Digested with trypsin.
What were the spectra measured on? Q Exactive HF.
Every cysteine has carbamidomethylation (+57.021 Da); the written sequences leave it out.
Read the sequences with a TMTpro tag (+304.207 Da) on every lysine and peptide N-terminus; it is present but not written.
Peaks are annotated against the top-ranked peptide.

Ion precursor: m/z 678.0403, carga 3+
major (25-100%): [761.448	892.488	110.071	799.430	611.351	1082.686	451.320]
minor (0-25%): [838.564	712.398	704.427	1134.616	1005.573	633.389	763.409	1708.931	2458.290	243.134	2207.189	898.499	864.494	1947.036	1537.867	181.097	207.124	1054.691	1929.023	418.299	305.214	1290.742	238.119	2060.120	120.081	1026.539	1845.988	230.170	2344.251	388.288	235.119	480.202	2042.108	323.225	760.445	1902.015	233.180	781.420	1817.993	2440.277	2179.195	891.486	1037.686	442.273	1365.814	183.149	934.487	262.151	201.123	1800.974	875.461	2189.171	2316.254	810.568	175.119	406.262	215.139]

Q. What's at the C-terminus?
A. K = lysine.

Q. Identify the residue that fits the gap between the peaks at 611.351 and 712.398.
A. Peak-to-peak difference 101.047; matches threonine (T), residue mass 101.048.

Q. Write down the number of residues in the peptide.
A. Length: 13 residues.

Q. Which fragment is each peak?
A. 215.14 internal LE-CO; 243.13 internal LE; 305.21 tag ion; 418.30 b1; 451.32 y1; 611.35 y2; 633.39 b3; 704.43 b4; 712.40 y3; 761.45 b5; 781.42 y4-H2O; 799.43 y4; 864.49 a6; 875.46 b6-NH3; 892.49 b6; 898.50 y5; 1005.57 b7; 1134.62 b8

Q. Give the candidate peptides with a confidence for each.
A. LTNAGMLEVSTCK [very strong, 99%]

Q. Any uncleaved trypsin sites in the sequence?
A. No missed sites.